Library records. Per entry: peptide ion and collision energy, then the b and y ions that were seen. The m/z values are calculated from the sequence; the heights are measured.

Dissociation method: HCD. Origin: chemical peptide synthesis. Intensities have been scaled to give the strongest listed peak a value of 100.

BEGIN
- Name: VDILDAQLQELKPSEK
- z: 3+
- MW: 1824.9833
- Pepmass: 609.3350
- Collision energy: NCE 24
#                  m/z (Th)           RelativeIntensity  label
1                  1385.727           1                  y12
2                  1071.604           2                  y9
3                  958.520            3                  y8
4                  863.965            48                 y15 2+
5                  830.462            3                  y7
6                  806.451            66                 y14 2+
7                  755.393            1                  b7
8                  749.909            97                 y13 2+
9                  701.419            3                  y6
10                 693.367            100                y12 2+
11                 635.854            19                 y11 2+
12                 627.335            1                  b6
13                 600.335            7                  y10 2+
14                 588.335            5                  y5
15                 556.298            2                  b5
16                 536.306            3                  y9 2+
17                 479.764            2                  y8 2+
18                 460.240            12                 y4
19                 441.271            5                  b4
20                 415.735            1                  y7 2+
21                 328.187            28                 b3
22                 276.155            1                  y2
23                 215.103            31                 b2
24                 147.113            2                  y1
END

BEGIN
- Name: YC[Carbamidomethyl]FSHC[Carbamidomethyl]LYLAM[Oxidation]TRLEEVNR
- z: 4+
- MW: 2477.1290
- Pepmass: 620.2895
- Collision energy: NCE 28
#                  m/z (Th)           RelativeIntensity  label
1                  1131.439           3                  b8
2                  968.375            15                 b7
3                  892.445            22                 y14 2+
4                  812.430            21                 y13 2+
5                  772.362            82                 y18 3+
6                  759.400            7                  y6
7                  755.888            53                 y12 2+
8                  719.019            100                y17 3+
9                  674.356            61                 y11 2+
10                 669.996            21                 y16 3+
11                 640.985            28                 y15 3+
12                 617.814            61                 y10 2+
13                 582.296            16                 y9 2+
14                 566.223            8                  b8 2+
15                 508.778            2                  y8 2+
16                 484.691            5                  b7 2+
17                 428.149            15                 b6 2+
18                 388.230            2                  y3
19                 324.101            25                 b2
20                 175.119            7                  y1
END

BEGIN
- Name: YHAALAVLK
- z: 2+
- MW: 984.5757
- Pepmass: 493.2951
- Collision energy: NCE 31
#                  m/z (Th)           RelativeIntensity  label
1                  839.477            3                  b8
2                  822.520            4                  y8
3                  726.393            25                 b7
4                  685.461            93                 y7
5                  627.325            29                 b6
6                  614.424            22                 y6
7                  556.288            8                  b5
8                  543.386            5                  y5
9                  443.204            7                  b4
10                 430.302            7                  y4
11                 411.763            100                y8 2+
12                 372.167            18                 b3
13                 359.265            8                  y3
14                 301.130            99                 b2
15                 260.197            24                 y2
16                 147.113            31                 y1
END

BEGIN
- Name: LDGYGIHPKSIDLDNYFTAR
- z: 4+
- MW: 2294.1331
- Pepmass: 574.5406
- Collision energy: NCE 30
#                  m/z (Th)           RelativeIntensity  label
1                  1296.658           3                  b12
2                  1181.631           2                  b11
3                  923.976            2                  y16 2+
4                  901.441            4                  b16 2+
5                  886.405            6                  y7
6                  838.923            5                  y14 2+
7                  819.910            17                 b15 2+
8                  771.378            15                 y6
9                  770.394            8                  y13 2+
10                 762.888            18                 b14 2+
11                 756.367            8                  b7
12                 728.024            7                  y19 3+
13                 705.375            4                  b13 2+
14                 689.681            3                  y18 3+
15                 684.002            7                  b18 3+
16                 670.674            2                  y17 3+
17                 657.336            29                 y5
18                 648.833            19                 b12 2+
19                 591.319            5                  b11 2+
20                 546.942            2                  b15 3+
21                 534.777            4                  b10 2+
22                 506.225            3                  b5
23                 494.272            100                y4
24                 386.193            2                  y6 2+
25                 347.204            59                 y3
26                 329.171            3                  y5 2+
27                 286.140            5                  b3
28                 247.640            5                  y4 2+
29                 246.156            9                  y2
30                 229.118            27                 b2
31                 175.119            9                  y1
END

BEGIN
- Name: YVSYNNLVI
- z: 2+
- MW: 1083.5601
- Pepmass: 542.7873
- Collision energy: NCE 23
#                  m/z (Th)           RelativeIntensity  label
1                  953.473            26                 b8
2                  854.404            91                 b7
3                  741.320            67                 b6
4                  263.139            28                 b2
5                  231.170            41                 y2
6                  132.102            100                y1
END

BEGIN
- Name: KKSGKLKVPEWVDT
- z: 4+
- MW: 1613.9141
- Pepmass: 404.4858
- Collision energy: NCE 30
#                  m/z (Th)           RelativeIntensity  label
1                  869.593            14                 b8
2                  770.525            3                  b7
3                  641.388            91                 b11 2+
4                  548.348            61                 b10 2+
5                  499.293            6                  b13 3+
6                  483.827            5                  b9 2+
7                  435.300            12                 b8 2+
8                  427.927            22                 b11 3+
9                  401.251            10                 b4
10                 385.766            4                  b7 2+
11                 321.719            4                  b6 2+
12                 257.197            12                 b2
13                 235.092            16                 y2
14                 129.102            93                 b2 2+
15                 120.066            100                y1
END